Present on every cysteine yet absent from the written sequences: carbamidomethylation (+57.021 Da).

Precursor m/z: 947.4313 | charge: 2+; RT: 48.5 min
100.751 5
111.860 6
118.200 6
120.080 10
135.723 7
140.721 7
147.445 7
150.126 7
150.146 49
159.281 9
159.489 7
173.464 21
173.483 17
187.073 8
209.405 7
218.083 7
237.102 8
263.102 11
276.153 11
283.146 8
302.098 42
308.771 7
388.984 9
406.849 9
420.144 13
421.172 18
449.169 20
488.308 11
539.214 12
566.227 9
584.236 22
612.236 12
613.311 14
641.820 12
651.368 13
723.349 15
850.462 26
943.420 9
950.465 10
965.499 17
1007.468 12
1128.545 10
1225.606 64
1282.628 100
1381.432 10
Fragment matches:
276.15 → y2 +EK
488.31 → y4 +LV
651.37 → y5 +Y
850.46 → y7 +AQ
965.50 → y8 +D
1128.55 → y9 +Y
1225.61 → y10 +P
613.31 → y10++
1282.63 → y11 +G
641.82 → y11++
723.35 → y12++ +Y
187.07 → b2 +GE
302.10 → b3 +D
449.17 → b4 +F
612.24 → b5 +Y
421.17 → a4
584.24 → a5
263.10 → int DF
120.08 → imm F
Call: GEDFYGPYDAQYLVEK [0.99]
PTMs: none | Precursor mass error: +0.6 ppm | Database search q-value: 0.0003 | From protein: Sulfate adenylyltransferase (sua1, B6K4C0) | Order not shown by the fragments: G1-E2, A10-Q11, L13-V14, E15-K16

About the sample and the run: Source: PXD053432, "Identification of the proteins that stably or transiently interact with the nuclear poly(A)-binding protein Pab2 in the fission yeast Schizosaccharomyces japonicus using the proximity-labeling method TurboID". The biological material was derived from Schizosaccharomyces japonicus. Recorded for this sample: material: vegetative cells; genotype: Pab2-TurboID fusion; treatment: bait: Pab2-TurboID proximity labeling; extract: streptavidin enrichment of biotinylated proteins. Protease: trypsin. Spectra were acquired by HCD fragmentation; the instrument was Orbitrap Fusion.